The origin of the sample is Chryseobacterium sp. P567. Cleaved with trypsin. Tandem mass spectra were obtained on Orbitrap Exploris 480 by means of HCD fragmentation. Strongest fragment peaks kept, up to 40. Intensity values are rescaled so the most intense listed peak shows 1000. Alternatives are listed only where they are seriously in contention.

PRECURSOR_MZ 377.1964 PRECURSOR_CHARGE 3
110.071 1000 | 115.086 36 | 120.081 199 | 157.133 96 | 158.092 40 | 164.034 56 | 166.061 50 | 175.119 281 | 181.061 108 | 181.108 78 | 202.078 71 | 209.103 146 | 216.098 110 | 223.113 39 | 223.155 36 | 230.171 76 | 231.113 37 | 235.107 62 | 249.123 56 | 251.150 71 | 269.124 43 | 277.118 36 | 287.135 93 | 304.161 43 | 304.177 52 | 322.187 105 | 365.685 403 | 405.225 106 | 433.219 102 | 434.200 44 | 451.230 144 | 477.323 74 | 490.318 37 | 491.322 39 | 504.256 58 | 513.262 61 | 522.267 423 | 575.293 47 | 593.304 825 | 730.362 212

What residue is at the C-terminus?
Residue: arginine (R).

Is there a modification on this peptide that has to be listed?
The answer is no.

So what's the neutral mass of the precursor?
Result 1128.567 Da; calc: (m/z − 1.00728) × 3.

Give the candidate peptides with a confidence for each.
SQALHAAFER - very high, 99%

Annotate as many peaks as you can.
immonium H (110.071) | immonium F (120.081) | y1-NH3 (158.092) | y1 (175.119) | HA-CO internal (181.108) | HA internal (209.103) | b2 (216.098) | LH-CO internal (223.155) | FE-CO internal (249.123) | LH internal (251.150) | b3-H2O (269.124) | FE internal (277.118) | b3 (287.135) | y2 (304.161) | ALH internal (322.187) | y6 2+ (365.685) | y3-H2O (433.219) | y3-NH3 (434.200) | y3 (451.230) | y4-H2O (504.256) | y9-NH3 2+ (513.262) | y4 (522.267) | y5-H2O (575.293) | y5 (593.304) | y6 (730.362)

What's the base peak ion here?
At m/z 110.071: immonium H, corresponding to the immonium ion of histidine.

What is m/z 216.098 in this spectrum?
m/z 216.098 is assigned as b2, that is, the first 2 residues (SQ), charge 1+.

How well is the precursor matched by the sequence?
The error is -0.2 ppm relative to the theoretical m/z of 377.1965.

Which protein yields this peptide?
Glycosyl transferase family 2 (AOB46_12805, A0A0N1KSG3, Chryseobacterium indologenes), residues 73 to 82 (shared; other genes: 5).